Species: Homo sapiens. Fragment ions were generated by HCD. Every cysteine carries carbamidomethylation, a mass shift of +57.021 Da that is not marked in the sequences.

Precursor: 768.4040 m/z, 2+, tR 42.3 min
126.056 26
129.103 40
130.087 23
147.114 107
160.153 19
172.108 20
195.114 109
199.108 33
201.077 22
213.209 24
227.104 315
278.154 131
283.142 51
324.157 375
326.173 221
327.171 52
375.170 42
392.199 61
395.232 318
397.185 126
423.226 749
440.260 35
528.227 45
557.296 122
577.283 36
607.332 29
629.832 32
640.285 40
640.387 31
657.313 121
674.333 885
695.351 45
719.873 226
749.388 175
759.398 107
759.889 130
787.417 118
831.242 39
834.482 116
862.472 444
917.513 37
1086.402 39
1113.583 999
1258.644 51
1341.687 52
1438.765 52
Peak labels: y1 +K at 147.114; y2 +M at 278.154; y3 +N at 392.199; y5 +GQ at 577.283; y6 +P at 674.333; y7 +L at 787.417; y10 +PTQ at 1113.583; y10 2+ at 557.296; y12 +EV at 1341.687; y13 +P at 1438.765; y13 2+ at 719.873; b2 +PP at 195.114; b3 +E at 324.157; b4 +V at 423.226; b7 +PTQ at 749.388; b8 +L at 862.472; b12 at 1258.644; y1-H2O at 129.103; y1-NH3 at 130.087; y3-NH3 at 375.170; y6-NH3 at 657.313; a4 at 395.232; a8 at 834.482; prec-H2O 2+ at 759.398; prec-NH3 2+ at 759.889; PT internal at 199.108; PE internal at 227.104; PGQ internal at 283.142; PEV internal at 326.173; PTQ internal at 327.171; PGQN internal at 397.185; PGQNM internal at 528.227
Potential peptides:
#1 PPEVPTQLPGQNMK | confident, 99%
Chemical formula: C67H110N18O21S | Monoisotopic mass: 1534.7814 Da | Precursor error: +7.9 ppm | Matched intensity: 94% | Protein match: 6-phosphofructo-2-kinase/fructose-2,6-bisphosphatase 3 (PFKFB3, Q16875) | Order not shown by the fragments: P5-Q7, G10-Q11